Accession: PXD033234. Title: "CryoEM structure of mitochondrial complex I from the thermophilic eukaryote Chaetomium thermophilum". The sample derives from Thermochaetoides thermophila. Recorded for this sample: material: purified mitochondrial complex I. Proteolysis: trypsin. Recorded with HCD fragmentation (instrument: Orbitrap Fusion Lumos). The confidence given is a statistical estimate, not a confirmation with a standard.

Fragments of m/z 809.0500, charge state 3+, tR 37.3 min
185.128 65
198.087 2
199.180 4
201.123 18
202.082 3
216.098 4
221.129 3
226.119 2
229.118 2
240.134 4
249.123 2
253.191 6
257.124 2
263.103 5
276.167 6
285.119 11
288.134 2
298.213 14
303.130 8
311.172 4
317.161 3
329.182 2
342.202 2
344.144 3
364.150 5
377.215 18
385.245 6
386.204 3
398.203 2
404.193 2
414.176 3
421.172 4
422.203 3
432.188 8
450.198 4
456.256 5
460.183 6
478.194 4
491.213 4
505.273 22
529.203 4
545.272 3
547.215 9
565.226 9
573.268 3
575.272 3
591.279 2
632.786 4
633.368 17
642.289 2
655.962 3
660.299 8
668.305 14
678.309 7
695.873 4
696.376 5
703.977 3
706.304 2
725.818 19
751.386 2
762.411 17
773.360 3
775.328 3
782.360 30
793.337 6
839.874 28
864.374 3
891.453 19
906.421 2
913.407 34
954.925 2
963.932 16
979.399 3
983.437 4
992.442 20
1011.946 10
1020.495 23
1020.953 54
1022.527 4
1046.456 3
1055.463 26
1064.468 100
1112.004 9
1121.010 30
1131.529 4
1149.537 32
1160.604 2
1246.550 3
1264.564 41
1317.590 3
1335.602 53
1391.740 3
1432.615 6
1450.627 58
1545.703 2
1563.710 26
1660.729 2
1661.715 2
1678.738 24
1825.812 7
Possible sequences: {"AIISGGTFDLDADEEEEKQTTR": 0.99}
Molecular formula: C101H161N27O42
Precursor mass error: -0.4 ppm
Matched intensity: 84%
Cleavages seen: 19 of 21
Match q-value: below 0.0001
Protein: Uncharacterized protein (CTHT_0002540, G0RZD1)
Organism: Chaetomium thermophilum
Precursor neutral mass: 2424.128 Da
Marked peaks: 185.128 is b2, 198.087 is internal GGT-H2O, 201.123 is internal IS, 202.082 is internal SGG, 216.098 is internal GGT, 221.129 is internal TF-CO, 229.118 is internal DL, 249.123 is internal TF, 263.103 is internal FD, 276.167 is y2, 298.213 is b3, 303.130 is internal SGGT, 344.144 is internal DLD, 364.150 is internal TFD, 377.215 is y3, 385.245 is b4, 386.204 is internal EKQ, 421.172 is internal GTFD, 491.213 is internal FDLD, 505.273 is y4, 575.272 is y9(2+), 632.786 is y10(2+), 633.368 is y5, 668.305 is y11(2+), 725.818 is y12(2+), 762.411 is y6, 773.360 is y13-H2O(2+), 782.360 is y13(2+), 839.874 is y14(2+), 891.453 is y7, 913.407 is y15(2+), 954.925 is y16-H2O(2+), 963.932 is y16(2+), 983.437 is y17-H2O(2+), 992.442 is y17(2+), 1011.946 is y18-H2O(2+), 1020.495 is y8, 1020.953 is y18(2+), 1055.463 is y19-H2O(2+), 1064.468 is y19(2+), 1112.004 is y20-H2O(2+), 1121.010 is y20(2+), 1131.529 is y9-H2O, 1149.537 is y9, 1246.550 is y10-H2O, 1264.564 is y10, 1317.590 is y11-H2O, 1335.602 is y11, 1432.615 is y12-H2O, 1450.627 is y12, 1545.703 is y13-H2O, 1563.710 is y13, 1660.729 is y14-H2O, 1661.715 is y14-NH3, 1678.738 is y14, 1825.812 is y15